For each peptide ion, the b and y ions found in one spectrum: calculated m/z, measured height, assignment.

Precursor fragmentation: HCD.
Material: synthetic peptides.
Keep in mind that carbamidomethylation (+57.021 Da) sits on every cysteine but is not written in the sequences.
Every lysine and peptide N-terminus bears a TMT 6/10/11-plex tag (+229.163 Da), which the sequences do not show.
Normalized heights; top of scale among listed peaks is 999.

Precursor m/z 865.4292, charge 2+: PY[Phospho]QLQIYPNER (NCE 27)
175.119 430 y1
304.162 40 y2
418.204 50 y3
515.257 999 y4
570.253 70 b2
678.321 849 y5
698.311 140 b3
791.405 200 y6
811.395 210 b4
919.463 180 y7
939.454 300 b5
1032.547 90 y8
1052.538 679 b6
1160.606 60 y9
1215.601 739 b7
1555.740 180 b10

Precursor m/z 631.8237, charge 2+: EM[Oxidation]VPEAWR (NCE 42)
175.119 999 y1
359.213 579 b1
361.198 110 y2
432.235 609 y3
506.248 170 b2
561.278 20 y4
605.317 180 b3
658.331 340 y5
757.399 150 y6
831.412 80 b5
902.449 30 b6

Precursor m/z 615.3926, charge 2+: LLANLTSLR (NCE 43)
175.119 999 y1
288.203 130 y2
343.254 729 b1
375.235 100 y3
456.338 410 b2
476.283 70 y4
527.375 390 b3
589.367 70 y5
641.418 769 b4
703.410 80 y6
754.502 200 b5
774.447 180 y7
855.550 100 b6
887.531 270 y8
942.582 50 b7

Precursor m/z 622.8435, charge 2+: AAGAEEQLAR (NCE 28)
175.119 999 y1
246.156 100 y2
301.207 749 b1
359.240 70 y3
372.244 430 b2
429.266 90 b3
487.299 619 y4
616.341 260 y5
629.346 360 b5
745.384 30 y6
758.388 260 b6
816.421 30 y7
873.442 160 y8
886.447 220 b7
944.480 260 y9
999.531 140 b8
1070.568 160 b9

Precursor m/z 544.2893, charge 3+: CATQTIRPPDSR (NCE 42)
175.119 180 y1
262.151 999 y2
286.145 30 y5++
377.178 50 y3
390.201 80 b1
461.238 80 b2
474.231 40 y4
530.792 50 b7++
535.291 10 y9++
562.286 80 b3
571.283 150 y5
579.319 40 b8++
685.358 130 b10++
690.344 70 b4
728.874 20 b11++
791.392 50 b5
904.476 20 b6

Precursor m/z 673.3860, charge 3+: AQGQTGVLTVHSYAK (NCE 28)
301.207 60 b1
376.276 260 y1
417.737 350 y5++
429.266 80 b2
447.313 350 y2
467.271 30 y6++
486.287 50 b3
517.795 40 y7++
574.337 30 y8++
610.376 490 y3
614.346 170 b4
652.382 100 y10++
661.375 110 b11++
697.408 999 y4
704.891 80 b12++
715.394 130 b5
772.415 579 b6
786.423 30 b13++
795.446 10 y13++
821.941 20 b14++
834.467 519 y5
859.475 10 y14++
871.484 559 b7
933.536 120 y6
984.568 220 b8
1034.583 100 y7
1085.615 240 b9
1147.667 40 y8
1184.684 150 b10